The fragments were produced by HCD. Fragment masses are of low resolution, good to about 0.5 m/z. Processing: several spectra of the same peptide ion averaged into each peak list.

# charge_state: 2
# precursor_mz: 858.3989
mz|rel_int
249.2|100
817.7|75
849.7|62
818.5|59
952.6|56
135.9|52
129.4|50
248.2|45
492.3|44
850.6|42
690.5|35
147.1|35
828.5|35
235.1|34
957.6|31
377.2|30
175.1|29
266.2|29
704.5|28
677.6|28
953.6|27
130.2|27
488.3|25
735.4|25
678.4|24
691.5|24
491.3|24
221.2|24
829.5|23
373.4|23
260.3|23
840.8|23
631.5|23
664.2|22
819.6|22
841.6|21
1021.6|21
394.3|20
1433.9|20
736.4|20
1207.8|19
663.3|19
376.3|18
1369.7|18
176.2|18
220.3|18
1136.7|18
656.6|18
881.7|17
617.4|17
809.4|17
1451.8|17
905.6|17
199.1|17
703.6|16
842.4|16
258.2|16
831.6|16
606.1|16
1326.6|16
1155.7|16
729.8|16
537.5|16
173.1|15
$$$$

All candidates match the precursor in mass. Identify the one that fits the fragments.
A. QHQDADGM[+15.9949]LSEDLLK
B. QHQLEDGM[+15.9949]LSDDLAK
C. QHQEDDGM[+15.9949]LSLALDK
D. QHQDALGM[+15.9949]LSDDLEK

Answer: A
Tally of matched b and y ions: 13 for A, 4 for B, 4 for C and 7 for D.

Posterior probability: 0.99
Peak annotations: 147.1 y1 | 260.3 y2 | 373.4 y3 | 488.3 y4 | 617.4 y5 | 704.5 y6 | 817.7 y7 | 1021.6 y9 | 1136.7 y10 | 266.2 b2 | 394.3 b3 | 248.2 b2-H2O | 249.2 b2-NH3 | 376.3 b3-H2O | 377.2 b3-NH3 | 491.3 b4-H2O | 735.4 b7-NH3 | 849.7 prec-H2O++